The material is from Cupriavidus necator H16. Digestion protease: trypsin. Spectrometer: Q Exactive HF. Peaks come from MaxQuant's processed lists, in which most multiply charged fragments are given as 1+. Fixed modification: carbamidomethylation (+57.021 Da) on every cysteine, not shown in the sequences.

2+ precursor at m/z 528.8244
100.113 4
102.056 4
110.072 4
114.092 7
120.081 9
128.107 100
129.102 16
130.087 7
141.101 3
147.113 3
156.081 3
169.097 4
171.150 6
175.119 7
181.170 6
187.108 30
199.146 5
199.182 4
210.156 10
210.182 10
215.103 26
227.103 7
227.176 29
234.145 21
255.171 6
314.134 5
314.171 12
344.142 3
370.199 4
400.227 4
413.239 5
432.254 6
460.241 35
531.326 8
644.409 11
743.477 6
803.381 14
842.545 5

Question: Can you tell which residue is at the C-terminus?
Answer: R = arginine.

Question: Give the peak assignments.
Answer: [(175.119, "y1"), (432.254, "y4"), (531.326, "y5"), (644.409, "y6"), (743.477, "y7"), (842.545, "y8"), (215.103, "b2"), (314.171, "b3"), (413.239, "b4"), (187.108, "a2")]

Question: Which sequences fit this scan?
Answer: DVVVLVGSLR (99%)

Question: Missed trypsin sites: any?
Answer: Missed sites: 0.

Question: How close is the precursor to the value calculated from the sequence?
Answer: The m/z should be 528.8242 in theory, so the error is +0.3 ppm.

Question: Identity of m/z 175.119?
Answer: m/z 175.119 is identified as y1, representing the last residue (R), charge 1+.